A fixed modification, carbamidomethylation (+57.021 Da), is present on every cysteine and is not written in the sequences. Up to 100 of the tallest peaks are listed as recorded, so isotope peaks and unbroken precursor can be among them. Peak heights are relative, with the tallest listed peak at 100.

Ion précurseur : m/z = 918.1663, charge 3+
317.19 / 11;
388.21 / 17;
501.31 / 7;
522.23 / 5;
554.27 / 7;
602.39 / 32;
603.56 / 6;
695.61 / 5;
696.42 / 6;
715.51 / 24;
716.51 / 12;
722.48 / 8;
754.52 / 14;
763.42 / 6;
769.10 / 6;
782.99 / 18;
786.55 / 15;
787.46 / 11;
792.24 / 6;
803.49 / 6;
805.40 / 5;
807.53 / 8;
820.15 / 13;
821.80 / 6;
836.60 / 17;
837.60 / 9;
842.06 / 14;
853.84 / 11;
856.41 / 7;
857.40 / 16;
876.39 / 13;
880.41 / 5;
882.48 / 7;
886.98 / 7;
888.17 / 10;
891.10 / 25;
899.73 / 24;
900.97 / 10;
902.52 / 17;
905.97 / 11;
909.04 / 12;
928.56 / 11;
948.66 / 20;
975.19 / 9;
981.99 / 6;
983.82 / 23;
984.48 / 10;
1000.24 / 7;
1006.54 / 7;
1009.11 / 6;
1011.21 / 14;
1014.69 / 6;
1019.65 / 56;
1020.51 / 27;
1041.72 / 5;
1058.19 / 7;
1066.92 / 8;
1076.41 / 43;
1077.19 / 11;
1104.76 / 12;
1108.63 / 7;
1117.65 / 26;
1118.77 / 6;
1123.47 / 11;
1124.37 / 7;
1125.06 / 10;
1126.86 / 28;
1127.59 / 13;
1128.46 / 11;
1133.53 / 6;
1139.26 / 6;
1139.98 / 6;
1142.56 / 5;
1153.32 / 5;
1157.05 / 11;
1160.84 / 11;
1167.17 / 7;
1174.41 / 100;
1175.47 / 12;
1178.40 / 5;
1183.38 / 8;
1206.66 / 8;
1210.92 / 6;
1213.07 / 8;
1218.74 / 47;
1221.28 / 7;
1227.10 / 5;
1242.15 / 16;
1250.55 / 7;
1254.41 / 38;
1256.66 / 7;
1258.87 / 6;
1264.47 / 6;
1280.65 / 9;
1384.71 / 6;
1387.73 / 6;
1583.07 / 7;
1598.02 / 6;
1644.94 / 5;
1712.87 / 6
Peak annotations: 317.19 (y3 +AAR) | 388.21 (y4 +A) | 501.31 (y5 +L) | 602.39 (y6 +T) | 715.51 (y7 +L) | 786.55 (y8 +A) | 928.56 (y10 +AA) | 1041.72 (y11 +L) | 722.48 (y15++) | 1157.05 (y24++) | 1242.15 (y26++ +AV) | 856.41 (b18++) | 948.66 (b20++ +LA) | 984.48 (b21++ +A) | 1019.65 (b22++ +A) | 1076.41 (b23++ +L) | 1126.86 (b24++ +T) | 1183.38 (b25++ +L) | 1218.74 (b26++ +A) | 1254.41 (b27++ +A) | 696.42 (b8-NH3) | 782.99 (b17-H2O++) | 975.19 (b21-H2O++) | 1117.65 (b24-H2O++) | 1174.41 (b25-H2O++) | 1280.65 (b28-H2O++) | 603.56 (y6 M+1) | 716.51 (y7 M+1)
Likeliest peptide: NGVAVGNTPGVLTETTAELAAALTLAAAR
Probability: 99%
Mods: none; Calculated mass: 2751.4767 Da; Precursor error: +0.1 ppm; Backbone bonds with an ion: 13 of 28; Residues whose order the peaks leave open: N1-V3, A4-V5, G6-E14, T15-E18, A28-R29

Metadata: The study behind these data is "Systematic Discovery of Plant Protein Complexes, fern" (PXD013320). organism=Ceratopteris richardii. Recorded for this sample: run type: fraction series; material: frond extract; extract: native extract, size exclusion chromatography. The proteins had been digested by trypsin. Which instrument? Orbitrap Fusion. Expect fragment mass errors of up to 0.5 m/z.